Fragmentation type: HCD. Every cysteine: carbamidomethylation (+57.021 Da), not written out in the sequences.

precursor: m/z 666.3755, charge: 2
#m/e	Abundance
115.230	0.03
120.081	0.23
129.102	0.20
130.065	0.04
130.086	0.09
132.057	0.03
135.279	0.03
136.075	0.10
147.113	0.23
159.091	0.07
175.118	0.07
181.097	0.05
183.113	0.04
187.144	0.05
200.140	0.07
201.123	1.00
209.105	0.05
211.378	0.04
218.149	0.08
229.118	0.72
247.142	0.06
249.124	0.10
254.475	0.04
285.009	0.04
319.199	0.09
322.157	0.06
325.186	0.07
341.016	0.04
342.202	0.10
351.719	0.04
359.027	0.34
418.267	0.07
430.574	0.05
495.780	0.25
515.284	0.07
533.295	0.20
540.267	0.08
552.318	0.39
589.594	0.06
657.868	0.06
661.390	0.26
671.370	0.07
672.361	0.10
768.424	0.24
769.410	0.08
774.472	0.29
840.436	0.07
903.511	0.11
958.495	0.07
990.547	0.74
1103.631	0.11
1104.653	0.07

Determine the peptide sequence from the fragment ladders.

Precursor: m/z 666.3755; charge: 2+; neutral mass: 1330.736 Da.

The y series goes from the C-terminus, and its starting value is water plus a proton (19.018):
y1 147.113: +128.095 = K
y2 218.149: +71.036 = A
y3 319.199: +101.050 = T
y4 418.267: +99.068 = V
y5 533.295: +115.028 = D
y6 661.390: +128.095 = K
y7 774.472: +113.082 = L/I
y8 903.511: +129.039 = E
y9 990.547: +87.036 = S
y10 1103.631: +113.084 = L/I
The gap from the last y ion to the whole peptide (MH+) is 228.11, which corresponds to perhaps D + L/I, or E + V, or M + P (order unknown)

b series, reading in from the N-terminus, initial value a proton (1.007):
b2 229.118: +228.111 = perhaps D + L/I, or E + V, or M + P (order unknown)
b3 342.202: +113.084 = L/I
b? 671.370: +329.168 = a gap, left open

Combined: <228.111>LSELKDVTAK. These steps give only the mass of each gap. I and L are not distinguished.

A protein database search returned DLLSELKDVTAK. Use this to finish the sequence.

228.111: DL, 228.111 by calculation
The peptide's calculated mass is 1330.734 Da.

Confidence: confident
Assignments: {"147.113": "y1+", "218.149": "y2+", "319.199": "y3+", "418.267": "y4+", "533.295": "y5+", "661.390": "y6+", "774.472": "y7+", "903.511": "y8+", "990.547": "y9+", "495.780": "y9++", "1103.631": "y10+", "552.318": "y10++", "229.118": "b2+", "342.202": "b3+", "671.370": "b6+", "129.102": "y1-H2O+", "130.086": "y1-NH3+", "200.140": "y2-H2O+", "515.284": "y5-H2O+", "540.267": "b5-H2O+", "201.123": "a2+", "657.868": "precursor-NH3++"}